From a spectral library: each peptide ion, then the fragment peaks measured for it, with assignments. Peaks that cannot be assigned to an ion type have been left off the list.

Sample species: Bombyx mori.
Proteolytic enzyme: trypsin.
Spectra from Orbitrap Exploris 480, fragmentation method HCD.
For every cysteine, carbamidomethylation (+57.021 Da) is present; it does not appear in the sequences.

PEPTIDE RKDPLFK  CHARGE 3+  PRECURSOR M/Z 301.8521
<pre>
peak_mz:407.266, rel_int:16, assignment:y3
peak_mz:400.231, rel_int:70, assignment:b3
peak_mz:382.221, rel_int:13, assignment:b3-H2O
peak_mz:294.182, rel_int:53, assignment:y2
peak_mz:285.204, rel_int:15, assignment:b2
peak_mz:276.171, rel_int:8, assignment:y2-H2O
peak_mz:252.663, rel_int:20, assignment:y4^2
peak_mz:249.146, rel_int:15, assignment:b4^2
peak_mz:200.619, rel_int:100, assignment:b3^2
peak_mz:191.614, rel_int:27, assignment:b3-H2O^2
peak_mz:147.113, rel_int:68, assignment:y1
peak_mz:130.087, rel_int:45, assignment:y1-NH3
peak_mz:129.102, rel_int:87, assignment:y1-H2O
peak_mz:120.081, rel_int:67, assignment:F immonium
peak_mz:112.087, rel_int:22, assignment:R-NH3 immonium
</pre>
ID confidence: 99%